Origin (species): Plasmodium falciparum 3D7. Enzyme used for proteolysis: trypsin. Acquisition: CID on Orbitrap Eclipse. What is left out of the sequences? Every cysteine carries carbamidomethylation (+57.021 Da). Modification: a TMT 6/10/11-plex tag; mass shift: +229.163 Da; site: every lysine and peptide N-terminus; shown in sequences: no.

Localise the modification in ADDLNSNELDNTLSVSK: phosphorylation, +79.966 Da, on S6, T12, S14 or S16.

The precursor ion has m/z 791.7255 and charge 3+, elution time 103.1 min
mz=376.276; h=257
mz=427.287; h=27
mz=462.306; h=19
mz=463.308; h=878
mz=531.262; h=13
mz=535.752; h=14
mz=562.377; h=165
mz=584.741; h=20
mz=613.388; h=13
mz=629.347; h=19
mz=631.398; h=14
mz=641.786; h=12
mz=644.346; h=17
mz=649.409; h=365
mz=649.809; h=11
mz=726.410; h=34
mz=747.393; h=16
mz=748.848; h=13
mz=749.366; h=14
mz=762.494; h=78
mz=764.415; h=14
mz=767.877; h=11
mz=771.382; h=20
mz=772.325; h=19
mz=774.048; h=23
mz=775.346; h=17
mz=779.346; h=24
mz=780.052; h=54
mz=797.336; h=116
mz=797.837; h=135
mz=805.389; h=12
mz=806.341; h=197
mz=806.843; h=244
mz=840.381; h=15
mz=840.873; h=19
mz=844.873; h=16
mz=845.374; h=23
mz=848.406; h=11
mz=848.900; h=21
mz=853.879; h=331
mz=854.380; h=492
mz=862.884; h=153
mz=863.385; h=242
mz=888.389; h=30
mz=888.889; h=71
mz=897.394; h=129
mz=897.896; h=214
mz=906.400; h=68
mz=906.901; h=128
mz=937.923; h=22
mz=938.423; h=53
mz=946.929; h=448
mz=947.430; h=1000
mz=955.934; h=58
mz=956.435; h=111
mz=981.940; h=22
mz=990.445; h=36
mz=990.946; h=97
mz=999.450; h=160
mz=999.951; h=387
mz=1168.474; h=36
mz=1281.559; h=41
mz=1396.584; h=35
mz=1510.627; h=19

A modification at S6 accounts for b8 at 1168.474, b9 at 1281.559 and b10 at 1396.584, whereas one at T12 does not. Fits S6, not S14: y4 at 649.409, y5 at 762.494 and b9 at 1281.559. The signal assigned to y2 at 463.308, y3 at 562.377 and y4 at 649.409 is compatible with S6 and not with S16. So it is S6: ADDLNS[+79.9663]NELDNTLSVSK.

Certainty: near certain
Annotated peaks: y1 at 376.28, y2 at 463.31, b3 at 531.26, y3 at 562.38, y4-18 at 631.40, b4 at 644.35, y4 at 649.41, y5 at 762.49, b8 at 1168.47, b9 at 1281.56, b10 at 1396.58, b11 at 1510.63